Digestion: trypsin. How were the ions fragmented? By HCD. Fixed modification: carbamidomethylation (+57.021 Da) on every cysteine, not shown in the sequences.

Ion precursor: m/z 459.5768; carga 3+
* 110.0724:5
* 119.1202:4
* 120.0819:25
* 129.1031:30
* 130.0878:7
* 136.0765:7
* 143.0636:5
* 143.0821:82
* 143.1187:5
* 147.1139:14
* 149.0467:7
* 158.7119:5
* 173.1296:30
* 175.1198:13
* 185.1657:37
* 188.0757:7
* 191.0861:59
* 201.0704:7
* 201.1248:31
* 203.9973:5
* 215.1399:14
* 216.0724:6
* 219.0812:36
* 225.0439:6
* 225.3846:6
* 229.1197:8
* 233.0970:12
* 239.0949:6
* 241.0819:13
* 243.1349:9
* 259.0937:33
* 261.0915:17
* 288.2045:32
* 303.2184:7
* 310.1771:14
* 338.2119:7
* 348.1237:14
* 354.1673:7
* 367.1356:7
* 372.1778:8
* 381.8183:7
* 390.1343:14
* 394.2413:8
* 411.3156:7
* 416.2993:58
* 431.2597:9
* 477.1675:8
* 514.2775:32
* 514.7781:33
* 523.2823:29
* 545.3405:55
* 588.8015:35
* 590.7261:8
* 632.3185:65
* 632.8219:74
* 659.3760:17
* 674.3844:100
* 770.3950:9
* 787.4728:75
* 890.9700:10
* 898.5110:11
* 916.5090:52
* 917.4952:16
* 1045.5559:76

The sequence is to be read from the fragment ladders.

The precursor at m/z 459.5768 with charge 3+ has a neutral mass of 1375.709 Da.

In the y series, reading runs from the C-terminus and begins at water plus a proton (19.018):
y1 147.1139: +128.0961 = K
y2 303.2184: +156.1045 = R
y3 416.2993: +113.0809 = L/I
y4 545.3405: +129.0412 = E
y5 674.3844: +129.0439 = E
y6 787.4728: +113.0884 = L/I
y7 916.5090: +129.0362 = E
y8 1045.5559: +129.0469 = a mass that would fit E
Mass difference, last y ion to MH+: 331.16 = a gap, not read here

What the steps support is [331.16][129.0469]ELEELRK; they leave the rest open. L stands for leucine or isoleucine, which have the same mass.

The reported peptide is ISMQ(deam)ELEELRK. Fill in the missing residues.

331.16 Da is ISM, whose residues add up to 331.157.
129.0469 Da is Q(deam), whose residues add up to 129.043.
The peptide's calculated mass is 1375.702 Da.

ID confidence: 0.99
Peak assignments: 147.1139 [y1 +K] | 303.2184 [y2 +R] | 416.2993 [y3 +L] | 545.3405 [y4 +E] | 674.3844 [y5 +E] | 787.4728 [y6 +L] | 394.2413 [y6^2] | 916.5090 [y7 +E] | 1045.5559 [y8 +Q(deam)] | 523.2823 [y8^2] | 588.8015 [y9^2 +M] | 632.3185 [y10^2 +S] | 201.1248 [b2 +IS] | 129.1031 [y1-18] | 130.0878 [y1-17] | 898.5110 [y7-18] | 514.2775 [y8-18^2] | 173.1296 [a2] | 191.0861 [int(SM-28)] | 201.0704 [int(SM-18)] | 215.1399 [int(EL-28)] | 219.0812 [int(SM)] | 233.0970 [int(MQ(deam)-28)] | 241.0819 [int(Q(deam)E-18)] | 243.1349 [int(EL)] | 259.0937 [int(Q(deam)E)] | 261.0915 [int(MQ(deam))] | 348.1237 [int(SMQ(deam))] | 354.1673 [int(Q(deam)EL-18)] | 372.1778 [int(Q(deam)EL)] | 390.1343 [int(MQ(deam)E)] | 477.1675 [int(SMQ(deam)E)] | 514.7781 [y8-18^2 13C] | 632.8219 [y10^2 13C]